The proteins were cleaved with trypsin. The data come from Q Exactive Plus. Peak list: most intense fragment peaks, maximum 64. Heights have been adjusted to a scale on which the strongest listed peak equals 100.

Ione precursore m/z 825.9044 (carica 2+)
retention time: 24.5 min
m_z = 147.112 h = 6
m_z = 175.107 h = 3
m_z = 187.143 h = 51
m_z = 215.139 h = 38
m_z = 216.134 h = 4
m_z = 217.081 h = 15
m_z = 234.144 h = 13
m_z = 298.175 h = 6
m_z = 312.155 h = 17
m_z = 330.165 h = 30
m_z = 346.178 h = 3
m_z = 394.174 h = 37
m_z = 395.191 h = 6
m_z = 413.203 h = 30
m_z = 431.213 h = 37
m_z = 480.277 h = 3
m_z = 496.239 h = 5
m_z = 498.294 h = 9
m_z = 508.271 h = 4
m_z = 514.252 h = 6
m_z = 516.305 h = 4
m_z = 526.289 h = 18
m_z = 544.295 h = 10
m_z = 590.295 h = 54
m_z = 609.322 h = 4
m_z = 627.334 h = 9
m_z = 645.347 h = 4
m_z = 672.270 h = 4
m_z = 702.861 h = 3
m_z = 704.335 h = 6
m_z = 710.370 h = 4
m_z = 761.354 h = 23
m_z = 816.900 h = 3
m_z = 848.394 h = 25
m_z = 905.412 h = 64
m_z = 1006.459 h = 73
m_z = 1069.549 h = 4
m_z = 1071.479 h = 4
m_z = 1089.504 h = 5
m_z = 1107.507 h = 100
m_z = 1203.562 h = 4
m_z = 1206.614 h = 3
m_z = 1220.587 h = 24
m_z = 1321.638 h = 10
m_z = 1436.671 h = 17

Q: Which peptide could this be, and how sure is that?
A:
1. TLDTLTTGSGNPVC[Carbamidomethyl]SK, probability 99%

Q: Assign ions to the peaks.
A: y1 +K = 147.112; y2 +S = 234.144; y3 +C[Carbamidomethyl] = 394.174; y5 +PV = 590.295; y6 +N = 704.335; y7 +G = 761.354; y8 +S = 848.394; y9 +G = 905.412; y10 +T = 1006.459; y11 +T = 1107.507; y12 +L = 1220.587; y13 +T = 1321.638; y14 +D = 1436.671; b2 +TL = 215.139; b3 +D = 330.165; b4 +T = 431.213; b5 +L = 544.295; b6 +T = 645.347; y2-H2O = 216.134; y11-H2O = 1089.504; y12-NH3 = 1203.562; b3-H2O = 312.155; b4-H2O = 413.203; b5-H2O = 526.289; b6-H2O = 627.334; a2 = 187.143; a5 = 516.305; precursor-H2O++ = 816.900; DT internal = 217.081

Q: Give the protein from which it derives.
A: Catalase (NEZAVI_LOCUS596, A0A9P0DZT8), residues 19 to 34.

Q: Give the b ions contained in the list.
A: b2, b3, b4, b5 and b6.

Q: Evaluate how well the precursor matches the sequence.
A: From the calculated m/z, 825.9038, an error of +0.7 ppm follows.

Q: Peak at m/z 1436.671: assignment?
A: The signal at m/z 1436.671 is annotated y14: the last 14 residues (DTLTTGSGNPVCSK), charge 1+.